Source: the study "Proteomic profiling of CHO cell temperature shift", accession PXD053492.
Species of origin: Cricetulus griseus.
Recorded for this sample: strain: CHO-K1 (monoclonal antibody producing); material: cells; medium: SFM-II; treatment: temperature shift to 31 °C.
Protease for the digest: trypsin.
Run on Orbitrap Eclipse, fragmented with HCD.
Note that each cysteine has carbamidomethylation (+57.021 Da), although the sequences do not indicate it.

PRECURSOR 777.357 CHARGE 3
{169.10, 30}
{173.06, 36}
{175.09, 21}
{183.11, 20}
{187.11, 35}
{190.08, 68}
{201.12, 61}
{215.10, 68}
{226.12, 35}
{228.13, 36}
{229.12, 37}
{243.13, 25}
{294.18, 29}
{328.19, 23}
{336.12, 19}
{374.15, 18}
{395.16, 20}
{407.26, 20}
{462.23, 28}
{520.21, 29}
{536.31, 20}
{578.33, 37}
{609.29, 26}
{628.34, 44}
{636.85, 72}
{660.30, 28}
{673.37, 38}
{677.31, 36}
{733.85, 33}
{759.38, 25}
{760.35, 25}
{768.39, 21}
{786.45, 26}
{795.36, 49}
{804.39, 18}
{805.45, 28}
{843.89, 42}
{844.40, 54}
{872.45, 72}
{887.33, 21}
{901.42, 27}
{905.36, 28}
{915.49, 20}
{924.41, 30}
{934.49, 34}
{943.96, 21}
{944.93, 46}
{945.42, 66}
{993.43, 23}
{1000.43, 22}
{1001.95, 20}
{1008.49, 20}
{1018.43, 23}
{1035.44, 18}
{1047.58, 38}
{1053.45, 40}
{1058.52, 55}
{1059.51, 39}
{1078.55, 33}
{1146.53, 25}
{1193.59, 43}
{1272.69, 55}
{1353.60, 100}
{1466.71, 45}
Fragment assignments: 294.18 is y2 +FK; 407.26 is y3 +L; 536.31 is y4 +E; 673.37 is y5 +H; 786.45 is y6 +L; 915.49 is y7 +E; 1078.55 is y8 +Y; 1193.59 is y9 +D; 1353.60 is y10 +C; 677.31 is y10²⁺; 1466.71 is y11 +I; 733.85 is y11²⁺; 843.89 is y13²⁺ +GY; 901.42 is y14²⁺ +N[Deamidated]; 944.93 is y15²⁺ +S; 1001.95 is y16²⁺ +N; 215.10 is b2 +VD; 328.19 is b3 +L; 993.43 is y16-NH3²⁺; 187.11 is a2; 336.12 is internal N[Deamidated]GY
First choice: VDLNSN[Deamidated]GYICDYELHELFK (confidence 0.98)
Theoretical neutral mass: 2329.0573 Da
Backbone bonds with an ion: 15 of 18
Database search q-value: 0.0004
Precursor neutral mass: 2329.049 Da